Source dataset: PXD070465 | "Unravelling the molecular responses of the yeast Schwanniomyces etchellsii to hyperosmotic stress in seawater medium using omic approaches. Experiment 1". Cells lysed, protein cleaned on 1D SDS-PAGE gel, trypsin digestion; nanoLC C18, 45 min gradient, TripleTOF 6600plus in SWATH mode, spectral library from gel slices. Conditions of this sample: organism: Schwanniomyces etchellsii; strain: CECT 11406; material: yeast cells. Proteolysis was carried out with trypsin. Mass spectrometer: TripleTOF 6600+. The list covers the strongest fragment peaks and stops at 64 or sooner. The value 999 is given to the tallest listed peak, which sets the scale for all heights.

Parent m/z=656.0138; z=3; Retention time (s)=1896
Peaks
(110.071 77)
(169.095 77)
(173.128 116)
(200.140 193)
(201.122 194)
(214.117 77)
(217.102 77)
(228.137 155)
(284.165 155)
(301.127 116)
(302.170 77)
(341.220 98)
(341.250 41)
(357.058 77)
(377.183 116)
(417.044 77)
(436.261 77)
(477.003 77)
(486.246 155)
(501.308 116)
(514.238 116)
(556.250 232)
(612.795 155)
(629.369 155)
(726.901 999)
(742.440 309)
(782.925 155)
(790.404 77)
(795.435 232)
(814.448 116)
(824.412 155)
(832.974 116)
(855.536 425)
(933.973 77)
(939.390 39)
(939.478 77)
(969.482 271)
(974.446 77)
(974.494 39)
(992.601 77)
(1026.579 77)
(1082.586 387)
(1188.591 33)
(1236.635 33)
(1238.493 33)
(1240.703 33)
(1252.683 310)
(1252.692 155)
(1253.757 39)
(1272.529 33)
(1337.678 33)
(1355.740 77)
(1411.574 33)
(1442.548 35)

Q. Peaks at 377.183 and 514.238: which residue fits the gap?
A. Spacing 137.055 -> histidine (H), residue mass 137.059.

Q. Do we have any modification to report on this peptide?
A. Nope.

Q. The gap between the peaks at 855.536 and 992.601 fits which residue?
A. Taking the difference yields 137.065, in agreement with histidine (H), residue mass 137.059.

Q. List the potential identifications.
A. VNYHPDFTHLIQNLVR (0.99)

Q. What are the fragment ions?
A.
  110.071 immonium H
  214.117 b(2)
  301.127 internal YH
  377.183 b(3)
  486.246 a(4)
  501.308 y(4)
  514.238 b(4)
  556.250 b(9)++
  612.795 b(10)++
  629.369 y(5)
  726.901 y(12)++
  795.435 y(13)++
  855.536 y(7)
  933.973 y(15)++
  974.446 b(8)
  992.601 y(8)
  1240.703 y(10)
  1337.678 b(11)
  1355.740 y(11)

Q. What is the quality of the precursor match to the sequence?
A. The theoretical m/z is 656.0146, which gives an error of -1.3 ppm.

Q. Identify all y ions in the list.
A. y4, y5, y7, y8, y10, y11, y12, y13 and y15.

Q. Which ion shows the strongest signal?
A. At m/z 726.901: y(12)++, corresponding to the last 12 residues (PDFTHLIQNLVR), charge 2+.